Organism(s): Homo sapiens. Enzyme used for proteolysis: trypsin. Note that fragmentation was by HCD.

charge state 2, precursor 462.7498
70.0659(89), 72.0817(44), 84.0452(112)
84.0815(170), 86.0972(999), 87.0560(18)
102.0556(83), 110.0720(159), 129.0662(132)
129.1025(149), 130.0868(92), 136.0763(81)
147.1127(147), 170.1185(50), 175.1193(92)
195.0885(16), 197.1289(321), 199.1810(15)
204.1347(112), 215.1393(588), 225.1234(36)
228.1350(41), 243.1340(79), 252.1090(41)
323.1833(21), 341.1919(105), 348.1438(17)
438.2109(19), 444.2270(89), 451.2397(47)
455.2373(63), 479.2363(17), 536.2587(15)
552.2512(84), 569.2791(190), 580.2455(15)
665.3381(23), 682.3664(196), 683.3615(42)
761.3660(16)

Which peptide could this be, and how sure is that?
  EILNNHGK [99%]

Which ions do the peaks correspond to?
L/I immonium: 86.0972
a2: 215.1393
y6: 682.3664
y5: 569.2791
K-NH3 immonium: 84.0815
H immonium: 110.0720
y1-H2O: 129.1025
y1: 147.1127
y2: 204.1347
E-H2O immonium: 84.0452
y3: 341.1919
y1-NH3: 130.0868
y5-NH3: 552.2512
a1: 102.0556
b2: 243.1340
y4: 455.2373
internal-NH: 252.1090
internal-LN: 228.1350
b2-H2O: 225.1234
y6-NH3: 665.3381
y3-H2O: 323.1833
y4-NH3: 438.2109
N immonium: 87.0560
internal-LNNH: 479.2363
b7-NH3: 761.3660
internal-HG: 195.0885

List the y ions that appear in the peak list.
y1, y2, y3, y4, y5 and y6.

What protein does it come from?
Cyclic GMP-AMP synthase (CGAS, Q8N884), residues 385 to 392.